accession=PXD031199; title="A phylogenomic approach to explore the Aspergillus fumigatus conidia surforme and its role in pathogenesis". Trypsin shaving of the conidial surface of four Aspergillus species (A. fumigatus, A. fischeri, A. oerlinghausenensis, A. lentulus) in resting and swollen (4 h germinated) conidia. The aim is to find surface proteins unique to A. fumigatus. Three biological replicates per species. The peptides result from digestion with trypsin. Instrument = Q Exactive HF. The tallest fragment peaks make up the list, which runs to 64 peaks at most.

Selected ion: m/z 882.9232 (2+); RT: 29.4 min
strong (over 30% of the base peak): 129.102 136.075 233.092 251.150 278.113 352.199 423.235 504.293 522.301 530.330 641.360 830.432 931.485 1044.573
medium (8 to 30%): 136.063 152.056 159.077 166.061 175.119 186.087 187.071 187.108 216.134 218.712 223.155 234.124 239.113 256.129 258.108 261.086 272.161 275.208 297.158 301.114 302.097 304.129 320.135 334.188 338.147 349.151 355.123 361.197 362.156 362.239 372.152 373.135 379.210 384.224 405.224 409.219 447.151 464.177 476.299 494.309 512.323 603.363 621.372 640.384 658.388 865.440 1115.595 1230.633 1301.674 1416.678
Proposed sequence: YNADADALTGDQPASKK (0.99)
Mods: none
Molecular formula: C74H117N21O29
Calculated monoisotopic mass: 1763.8326 Da
Share of listed intensity explained: 60%
Bond coverage: 12 of 16
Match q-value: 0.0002
Observed mass: 1763.832 Da
Stretches of unproven order: Y1-N2, G10-D11, P13-A14
What each peak is:
  275.208 y(2)
  362.239 y(3)
  530.330 y(5)
  658.388 y(6)
  830.432 y(8)
  931.485 y(9)
  1044.573 y(10)
  1115.595 y(11)
  1230.633 y(12)
  1301.674 y(13)
  1416.678 y(14)
  278.113 b(2)
  349.151 b(3)
  464.177 b(4)
  129.102 y(1)-H2O
  512.323 y(5)-H2O
  640.384 y(6)-H2O
  641.360 y(6)-NH3
  261.086 b(2)-NH3
  447.151 b(4)-NH3
  159.077 internal-TG
  186.087 internal-NA
  187.071 internal-AD
  216.134 internal-SK
  256.129 internal-PAS
  258.108 internal-ADA
  272.161 internal-LTG
  297.158 internal-QPA
  301.114 internal-NAD
  302.097 internal-DAD
  372.152 internal-NADA
  373.135 internal-ADAD
  384.224 internal-PASK
  136.075 immonium Y